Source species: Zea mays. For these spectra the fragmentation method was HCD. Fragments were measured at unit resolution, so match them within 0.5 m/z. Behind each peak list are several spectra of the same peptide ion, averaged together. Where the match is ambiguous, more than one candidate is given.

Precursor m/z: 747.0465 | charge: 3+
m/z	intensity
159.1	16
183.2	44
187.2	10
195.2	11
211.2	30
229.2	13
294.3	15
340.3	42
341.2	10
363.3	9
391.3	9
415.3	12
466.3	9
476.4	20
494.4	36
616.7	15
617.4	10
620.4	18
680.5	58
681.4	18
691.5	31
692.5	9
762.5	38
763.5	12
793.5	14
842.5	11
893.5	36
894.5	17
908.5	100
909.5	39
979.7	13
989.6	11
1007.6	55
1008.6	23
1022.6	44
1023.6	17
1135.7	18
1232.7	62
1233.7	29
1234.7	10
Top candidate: HGVSIWIDVPLEMAANDMLK [very strong]
Elemental formula: C100H159N25O29S2; Calculated monoisotopic mass: 2238.1177 Da; Explained intensity: 81%; Backbone bonds with an ion: 14 of 19
Ion assignments:
- 159.1: imm(W)
- 195.2: b2
- 294.3: b3
- 363.3: b4-H2O
- 391.3: y3
- 466.3: a5
- 476.4: b5-H2O
- 494.4: b5
- 616.7: y11++
- 620.4: y5
- 680.5: b6
- 681.4: b6 isotope
- 691.5: y6
- 692.5: y6 isotope
- 762.5: y7
- 763.5: y7 isotope
- 793.5: b7
- 893.5: y8
- 894.5: y8 isotope
- 908.5: b8
- 909.5: b8 isotope
- 979.7: a9
- 989.6: b9-H2O
- 1007.6: b9
- 1008.6: b9 isotope
- 1022.6: y9
- 1023.6: y9 isotope
- 1135.7: y10
- 1232.7: y11
- 1233.7: y11 isotope